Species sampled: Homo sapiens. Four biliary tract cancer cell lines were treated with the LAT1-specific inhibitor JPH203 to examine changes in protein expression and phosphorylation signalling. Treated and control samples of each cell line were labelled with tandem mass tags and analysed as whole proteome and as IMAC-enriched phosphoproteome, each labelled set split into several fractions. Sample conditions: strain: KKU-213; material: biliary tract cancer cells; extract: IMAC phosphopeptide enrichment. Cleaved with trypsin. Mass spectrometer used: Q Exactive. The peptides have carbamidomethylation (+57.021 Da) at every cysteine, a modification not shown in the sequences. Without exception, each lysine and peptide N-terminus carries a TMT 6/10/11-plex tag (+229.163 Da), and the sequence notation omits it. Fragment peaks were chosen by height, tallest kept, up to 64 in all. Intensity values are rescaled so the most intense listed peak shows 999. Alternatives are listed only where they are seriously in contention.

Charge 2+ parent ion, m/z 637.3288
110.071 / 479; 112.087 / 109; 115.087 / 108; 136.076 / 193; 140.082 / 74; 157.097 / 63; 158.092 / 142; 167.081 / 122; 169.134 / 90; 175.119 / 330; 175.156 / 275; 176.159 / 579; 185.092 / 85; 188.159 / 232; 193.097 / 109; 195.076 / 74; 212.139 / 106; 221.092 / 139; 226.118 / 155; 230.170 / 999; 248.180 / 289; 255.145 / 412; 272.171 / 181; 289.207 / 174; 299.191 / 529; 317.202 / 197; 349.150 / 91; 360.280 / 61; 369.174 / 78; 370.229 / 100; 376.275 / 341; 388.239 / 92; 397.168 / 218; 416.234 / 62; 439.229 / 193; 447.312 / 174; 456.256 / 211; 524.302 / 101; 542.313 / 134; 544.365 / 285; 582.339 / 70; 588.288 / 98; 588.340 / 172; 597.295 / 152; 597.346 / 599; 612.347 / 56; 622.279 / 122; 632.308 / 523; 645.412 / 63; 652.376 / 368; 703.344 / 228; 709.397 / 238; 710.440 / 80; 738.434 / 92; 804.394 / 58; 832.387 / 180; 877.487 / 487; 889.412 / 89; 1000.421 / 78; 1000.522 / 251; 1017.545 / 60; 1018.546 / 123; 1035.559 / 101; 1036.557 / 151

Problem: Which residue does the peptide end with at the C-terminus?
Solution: Arginine (R).

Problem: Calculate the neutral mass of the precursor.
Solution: Multiplying (m/z − 1.00728) by 2 gives a neutral mass of 1272.643 Da.

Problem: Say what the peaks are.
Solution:
Imm-R-NH3: 112.087
y1-NH3: 158.092
y1: 175.119
intact tag: 230.170
y2-NH3: 255.145
y2: 272.171
a1: 369.174
b1: 397.168
y4-NH3: 439.229
y4: 456.256
b3-H3PO4: 524.302
p-H3PO4++: 588.340
b3: 622.279
y6: 652.376
y8: 877.487

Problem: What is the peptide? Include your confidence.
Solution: S[Phospho]PQPVPSPR
Conf.: 0.99
Competing matches: none close

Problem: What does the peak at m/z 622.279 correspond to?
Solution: The peak at m/z 622.279 is assigned to b3, which represents the first 3 residues (SPQ), charge 1+.